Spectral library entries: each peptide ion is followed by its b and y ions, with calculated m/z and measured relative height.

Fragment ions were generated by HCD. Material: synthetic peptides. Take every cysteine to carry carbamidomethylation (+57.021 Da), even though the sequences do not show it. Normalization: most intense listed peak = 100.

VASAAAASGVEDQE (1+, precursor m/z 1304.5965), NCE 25
[
- 171.113 [0.5] "b2"
- 258.145 [0.9] "b3"
- 276.119 [11.7] "y2"
- 329.182 [3.1] "b4"
- 391.146 [12.9] "y3"
- 400.219 [16.8] "b5"
- 471.256 [40.4] "b6"
- 520.189 [18.2] "y4"
- 542.293 [54.3] "b7"
- 619.257 [5.7] "y5"
- 629.325 [27.9] "b8"
- 676.278 [24.2] "y6"
- 686.347 [58.3] "b9"
- 763.310 [100.0] "y7"
- 785.415 [80.9] "b10"
- 834.348 [71.9] "y8"
- 905.385 [41.1] "y9"
- 914.458 [38.7] "b11"
- 976.422 [22.3] "y10"
- 1029.485 [29.9] "b12"
- 1047.459 [8.5] "y11"
- 1134.491 [17.1] "y12"
- 1157.543 [26.8] "b13"
- 1205.528 [1.4] "y13"
]

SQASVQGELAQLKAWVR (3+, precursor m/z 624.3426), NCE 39
[
- 175.119 [21.9] "y1"
- 216.098 [100.0] "b2"
- 274.187 [9.1] "y2"
- 287.135 [23.3] "b3"
- 330.203 [1.2] "y5++"
- 374.167 [2.9] "b4"
- 386.745 [0.5] "y6++"
- 450.774 [2.1] "y7++"
- 460.267 [18.0] "y3"
- 473.235 [1.1] "b5"
- 486.293 [9.0] "y8++"
- 531.304 [37.7] "y4"
- 542.835 [7.6] "y9++"
- 607.356 [2.1] "y10++"
- 635.867 [11.7] "y11++"
- 659.399 [37.7] "y5"
- 699.896 [8.3] "y12++"
- 749.430 [3.6] "y13++"
- 772.483 [32.7] "y6"
- 792.946 [2.8] "y14++"
- 828.465 [2.5] "y15++"
- 900.541 [34.1] "y7"
- 971.578 [47.0] "y8"
- 1084.663 [25.1] "y9"
- 1213.705 [9.0] "y10"
- 1270.727 [35.4] "y11"
- 1398.785 [8.7] "y12"
- 1497.854 [0.6] "y13"
]

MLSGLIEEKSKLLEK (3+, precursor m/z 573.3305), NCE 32
[
- 147.113 [5.9] "y1"
- 245.132 [14.9] "b2"
- 276.155 [6.5] "y2"
- 332.164 [1.9] "b3"
- 389.185 [0.3] "b4"
- 389.239 [3.6] "y3"
- 423.276 [0.7] "y7++"
- 487.798 [1.8] "y8++"
- 501.270 [0.4] "b9++"
- 502.324 [2.3] "y4"
- 552.319 [3.0] "y9++"
- 608.861 [10.5] "y10++"
- 630.419 [1.5] "y5"
- 665.403 [4.2] "y11++"
- 693.914 [13.3] "y12++"
- 717.451 [5.8] "y6"
- 737.430 [100.0] "y13++"
- 744.396 [0.5] "b7"
- 793.972 [28.8] "y14++"
- 845.545 [4.3] "y7"
- 974.588 [4.3] "y8"
- 1103.631 [8.6] "y9"
- 1216.715 [2.9] "y10"
- 1329.799 [0.3] "y11"
]

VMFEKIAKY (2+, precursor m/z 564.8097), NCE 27
[
- 182.081 [16.6] "y1"
- 231.116 [42.1] "b2"
- 310.176 [13.4] "y2"
- 378.185 [5.2] "b3"
- 381.213 [7.3] "y3"
- 449.755 [42.0] "y7++"
- 474.273 [6.2] "b8++"
- 494.297 [6.6] "y4"
- 507.227 [4.0] "b4"
- 515.276 [45.8] "y8++"
- 622.392 [14.3] "y5"
- 635.322 [2.9] "b5"
- 748.406 [9.3] "b6"
- 751.435 [18.0] "y6"
- 819.443 [14.1] "b7"
- 898.503 [100.0] "y7"
- 947.538 [4.2] "b8"
- 1029.544 [18.3] "y8"
]

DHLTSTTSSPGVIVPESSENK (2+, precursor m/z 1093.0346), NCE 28
[
- 253.093 [24.8] "b2"
- 366.177 [26.2] "b3"
- 467.225 [13.3] "b4"
- 564.262 [7.3] "y5"
- 655.305 [4.7] "b6"
- 756.352 [5.9] "b7"
- 790.358 [100.0] "y7"
- 889.426 [21.1] "y8"
- 930.416 [9.7] "b9"
- 1002.510 [13.3] "y9"
- 1084.491 [31.1] "b11"
- 1183.559 [9.0] "b12"
- 1255.653 [34.4] "y12"
- 1296.643 [16.5] "b13"
- 1342.685 [13.6] "y13"
- 1395.711 [41.7] "b14"
- 1429.717 [6.3] "y14"
- 1530.765 [11.7] "y15"
- 1718.844 [6.6] "y17"
]